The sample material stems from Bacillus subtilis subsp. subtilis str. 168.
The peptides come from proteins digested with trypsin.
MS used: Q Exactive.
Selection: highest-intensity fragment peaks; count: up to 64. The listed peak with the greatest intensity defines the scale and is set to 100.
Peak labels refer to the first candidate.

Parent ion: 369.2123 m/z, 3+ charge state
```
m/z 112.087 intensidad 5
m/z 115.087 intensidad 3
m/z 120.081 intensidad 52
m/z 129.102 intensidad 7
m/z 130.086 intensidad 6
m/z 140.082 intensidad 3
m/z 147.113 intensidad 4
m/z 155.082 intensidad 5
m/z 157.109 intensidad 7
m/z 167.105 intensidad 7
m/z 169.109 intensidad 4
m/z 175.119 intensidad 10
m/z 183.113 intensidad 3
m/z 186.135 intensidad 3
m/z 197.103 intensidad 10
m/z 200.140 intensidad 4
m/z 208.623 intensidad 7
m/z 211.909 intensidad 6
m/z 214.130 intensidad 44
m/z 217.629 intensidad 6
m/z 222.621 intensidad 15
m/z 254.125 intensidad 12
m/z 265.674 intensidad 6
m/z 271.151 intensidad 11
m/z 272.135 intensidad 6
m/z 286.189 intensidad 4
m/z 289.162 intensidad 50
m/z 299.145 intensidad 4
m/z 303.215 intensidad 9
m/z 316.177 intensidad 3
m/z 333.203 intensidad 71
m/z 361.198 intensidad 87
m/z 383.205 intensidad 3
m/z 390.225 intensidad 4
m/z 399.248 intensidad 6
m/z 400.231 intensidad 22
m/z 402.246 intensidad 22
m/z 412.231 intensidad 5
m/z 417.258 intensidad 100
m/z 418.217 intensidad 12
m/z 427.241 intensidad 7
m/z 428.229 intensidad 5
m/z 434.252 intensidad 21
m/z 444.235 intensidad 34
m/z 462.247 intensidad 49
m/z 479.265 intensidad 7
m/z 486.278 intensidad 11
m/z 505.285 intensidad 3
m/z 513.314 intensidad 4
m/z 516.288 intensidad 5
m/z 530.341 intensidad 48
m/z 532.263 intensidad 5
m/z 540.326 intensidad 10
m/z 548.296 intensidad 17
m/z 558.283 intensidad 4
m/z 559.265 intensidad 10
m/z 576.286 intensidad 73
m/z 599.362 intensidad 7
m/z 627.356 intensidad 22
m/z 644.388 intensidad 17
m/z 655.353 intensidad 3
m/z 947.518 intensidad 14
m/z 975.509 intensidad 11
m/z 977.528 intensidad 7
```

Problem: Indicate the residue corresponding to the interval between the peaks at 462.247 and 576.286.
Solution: Observed difference: 114.039. Matching residue: asparagine (N). Residue mass: 114.043.

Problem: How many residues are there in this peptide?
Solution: 9 residues in total.

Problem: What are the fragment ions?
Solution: y3 417.258, b3 361.198, b5 576.286, a3 333.203, immonium F 120.081, b4 462.247, y4 530.341, b2 214.130, b4-H2O 444.235, y5-NH3 627.356, y3-NH3 400.231, a4 434.252, a5 548.296, y5 644.388, b4-H2O^2 222.621, int NR 271.151, b5-NH3 559.265, b2-NH3 197.103, y2 303.215, y1-H2O 129.102, y1-NH3 130.086, y4^2 265.674, y3-H2O 399.248, immonium R-NH3 112.087, y2-NH3 286.189, y4-NH3 513.314, b5-H2O 558.283, y1 147.113, a2 186.135

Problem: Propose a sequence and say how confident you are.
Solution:
* RGFTNINRK (0.99)

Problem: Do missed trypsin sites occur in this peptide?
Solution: 2: after R1 and R8.

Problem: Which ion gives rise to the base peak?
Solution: The peak at m/z 417.258 is y3: the last 3 residues (NRK), charge 1+.